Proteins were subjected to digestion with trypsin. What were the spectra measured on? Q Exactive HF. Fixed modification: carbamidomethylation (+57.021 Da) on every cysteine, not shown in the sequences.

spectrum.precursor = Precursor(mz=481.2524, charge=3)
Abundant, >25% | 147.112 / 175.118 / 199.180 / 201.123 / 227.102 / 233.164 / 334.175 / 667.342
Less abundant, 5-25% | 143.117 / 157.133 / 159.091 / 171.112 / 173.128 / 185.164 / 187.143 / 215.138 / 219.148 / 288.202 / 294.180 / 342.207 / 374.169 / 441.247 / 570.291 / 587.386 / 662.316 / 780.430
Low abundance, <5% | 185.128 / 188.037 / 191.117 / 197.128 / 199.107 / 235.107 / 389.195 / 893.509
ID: GM(ox)DTKLLPEFFK (99%)
PTMs: oxidation on M2
Intensity explained: 39%
Measured neutral mass: 1440.735 Da
Order taken from the database: G1-K5
What each peak is:
| m/z | ion |
|---|---|
| 147.112 | y1 |
| 294.180 | y2 |
| 441.247 | y3 |
| 570.291 | y4 |
| 667.342 | y5 |
| 334.175 | y5(2+) |
| 780.430 | y6 |
| 893.509 | y7 |
| 662.316 | b6 |
| 374.169 | internal PEF |